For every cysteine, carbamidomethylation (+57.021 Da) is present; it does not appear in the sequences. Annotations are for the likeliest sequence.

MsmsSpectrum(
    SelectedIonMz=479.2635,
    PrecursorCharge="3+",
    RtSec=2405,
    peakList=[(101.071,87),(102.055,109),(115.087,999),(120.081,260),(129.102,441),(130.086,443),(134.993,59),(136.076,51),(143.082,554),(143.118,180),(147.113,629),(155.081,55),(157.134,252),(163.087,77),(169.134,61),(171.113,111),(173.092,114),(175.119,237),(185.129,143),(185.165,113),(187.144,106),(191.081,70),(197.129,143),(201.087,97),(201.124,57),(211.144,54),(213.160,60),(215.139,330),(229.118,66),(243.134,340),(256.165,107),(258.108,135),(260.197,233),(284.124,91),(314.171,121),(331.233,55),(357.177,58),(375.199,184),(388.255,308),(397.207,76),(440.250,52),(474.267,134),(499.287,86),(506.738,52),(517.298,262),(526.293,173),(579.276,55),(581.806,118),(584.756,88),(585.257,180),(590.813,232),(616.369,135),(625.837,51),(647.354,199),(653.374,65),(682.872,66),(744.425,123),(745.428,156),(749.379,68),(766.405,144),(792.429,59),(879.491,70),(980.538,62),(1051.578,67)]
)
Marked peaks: -
First choice: unidentified

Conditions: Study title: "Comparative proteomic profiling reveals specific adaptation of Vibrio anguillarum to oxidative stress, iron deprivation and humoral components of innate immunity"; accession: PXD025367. The material is from Vibrio anguillarum. enzyme=trypsin. The instrument was Q Exactive, and the fragmentation method was HCD.